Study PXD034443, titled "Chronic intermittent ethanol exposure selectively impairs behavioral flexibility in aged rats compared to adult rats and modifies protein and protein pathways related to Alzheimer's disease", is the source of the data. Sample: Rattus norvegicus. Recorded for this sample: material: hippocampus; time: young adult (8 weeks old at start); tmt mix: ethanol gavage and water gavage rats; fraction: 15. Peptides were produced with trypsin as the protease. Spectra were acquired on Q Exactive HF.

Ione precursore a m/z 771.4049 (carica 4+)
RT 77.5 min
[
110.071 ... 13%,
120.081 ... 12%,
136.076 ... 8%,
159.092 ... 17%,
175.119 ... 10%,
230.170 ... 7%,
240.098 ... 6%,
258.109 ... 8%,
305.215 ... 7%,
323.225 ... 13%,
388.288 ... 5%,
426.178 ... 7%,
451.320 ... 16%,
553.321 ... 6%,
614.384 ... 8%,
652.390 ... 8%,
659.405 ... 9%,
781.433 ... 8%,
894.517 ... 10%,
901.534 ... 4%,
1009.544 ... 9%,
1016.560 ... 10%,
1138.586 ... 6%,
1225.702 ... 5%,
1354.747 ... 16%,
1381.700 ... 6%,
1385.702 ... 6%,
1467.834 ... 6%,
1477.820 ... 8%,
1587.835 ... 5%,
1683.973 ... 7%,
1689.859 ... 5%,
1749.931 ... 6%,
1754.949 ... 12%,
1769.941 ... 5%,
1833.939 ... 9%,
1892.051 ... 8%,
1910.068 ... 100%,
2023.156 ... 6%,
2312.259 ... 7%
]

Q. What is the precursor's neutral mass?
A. Subtract 1.00728 from the m/z and multiply the result by 4: 3081.590 Da.

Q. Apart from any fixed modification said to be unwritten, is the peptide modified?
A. Affirmative: oxidation on M7 and a TMTpro tag on K12.

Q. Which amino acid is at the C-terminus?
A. That is arginine (R).

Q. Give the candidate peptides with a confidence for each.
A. EQWLNNM(ox)QIPEK(tmtpro)LEDLEVIQHR - secure

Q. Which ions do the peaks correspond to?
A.
1910.068 → y13
159.092 → W immonium
110.071 → H immonium
1016.560 → PEK(tmtpro)LED internal
894.517 → y7
175.119 → y1
1009.544 → y8
659.405 → PEK(tmtpro) internal
258.109 → b2
781.433 → y6
652.390 → y5
1892.051 → y13-H2O
426.178 → b3-H2O
1683.973 → y11
305.215 → intact tag
2023.156 → y14
1138.586 → y9
240.098 → b2-H2O
553.321 → y4
901.534 → PEK(tmtpro)LE internal

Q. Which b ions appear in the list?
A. b2.

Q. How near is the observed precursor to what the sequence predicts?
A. Calc. m/z 771.4042, error +0.9 ppm.